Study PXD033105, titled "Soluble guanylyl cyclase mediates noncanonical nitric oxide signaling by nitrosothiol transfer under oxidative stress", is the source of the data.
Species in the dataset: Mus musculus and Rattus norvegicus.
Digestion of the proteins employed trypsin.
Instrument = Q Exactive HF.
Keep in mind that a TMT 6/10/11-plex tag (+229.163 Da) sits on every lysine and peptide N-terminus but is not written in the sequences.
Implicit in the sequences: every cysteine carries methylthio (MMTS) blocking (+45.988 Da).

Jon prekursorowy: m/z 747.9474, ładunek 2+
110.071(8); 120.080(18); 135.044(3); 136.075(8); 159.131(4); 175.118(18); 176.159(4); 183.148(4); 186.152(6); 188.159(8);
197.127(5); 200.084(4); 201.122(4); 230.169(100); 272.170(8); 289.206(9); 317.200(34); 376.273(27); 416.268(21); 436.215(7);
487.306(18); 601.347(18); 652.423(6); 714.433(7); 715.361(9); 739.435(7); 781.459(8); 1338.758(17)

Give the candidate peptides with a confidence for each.
SVANLEYLK
Conf.: 0.99

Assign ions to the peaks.
376.273: y1
652.423: y3
781.459: y4
317.200: b1
416.268: b2
487.306: b3
601.347: b4
714.433: b5
289.206: a1
739.435: parent-NH3++
136.075: Imm-Y
230.169: cleaved tag